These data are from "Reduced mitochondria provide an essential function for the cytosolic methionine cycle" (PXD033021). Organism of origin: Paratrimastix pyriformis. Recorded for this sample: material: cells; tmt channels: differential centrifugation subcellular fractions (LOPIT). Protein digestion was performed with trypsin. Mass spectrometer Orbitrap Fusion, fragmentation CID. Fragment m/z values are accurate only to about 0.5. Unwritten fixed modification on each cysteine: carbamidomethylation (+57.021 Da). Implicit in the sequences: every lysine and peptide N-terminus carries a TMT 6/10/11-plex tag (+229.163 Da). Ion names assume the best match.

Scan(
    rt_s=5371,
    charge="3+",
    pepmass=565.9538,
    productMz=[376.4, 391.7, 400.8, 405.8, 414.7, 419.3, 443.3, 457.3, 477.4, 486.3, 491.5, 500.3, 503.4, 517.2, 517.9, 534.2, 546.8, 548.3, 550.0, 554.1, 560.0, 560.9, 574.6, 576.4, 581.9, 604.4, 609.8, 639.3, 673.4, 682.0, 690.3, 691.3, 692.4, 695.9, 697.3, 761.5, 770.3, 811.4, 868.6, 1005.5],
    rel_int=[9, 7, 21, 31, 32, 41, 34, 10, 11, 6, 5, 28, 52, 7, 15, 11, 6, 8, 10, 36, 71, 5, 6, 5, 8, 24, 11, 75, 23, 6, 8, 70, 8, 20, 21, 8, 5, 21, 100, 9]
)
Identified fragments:
  419.3 y3 +LMR
  534.2 y4 +D
  697.3 y5 +Y
  811.4 y6 +N
  868.6 y7 +G
  1005.5 y8 +H
  503.4 y8²⁺
  546.8 y9²⁺ +S
  457.3 b2 +LN
  604.4 b3 +F
  691.3 b4 +S
  414.7 b5²⁺ +H
  443.3 b6²⁺ +G
  500.3 b7²⁺ +N
  581.9 b8²⁺ +Y
  639.3 b9²⁺ +D
  695.9 b10²⁺ +L
  761.5 b11²⁺ +M
  517.2 y4-NH3
  673.4 b4-H2O
  576.4 a3
  560.0 prec-H2O³⁺
  692.4 b4+i
What it could be:
- LNFSHGNYDLMR - 99%
Mods: only the fixed ones | Monoisotopic mass: 1694.8402 Da | Precursor error: -0.4 ppm | Share of listed intensity explained: 77% | Bond coverage: 10 of 11 | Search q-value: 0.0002 | Order not fixed by the main ion series: L1-N2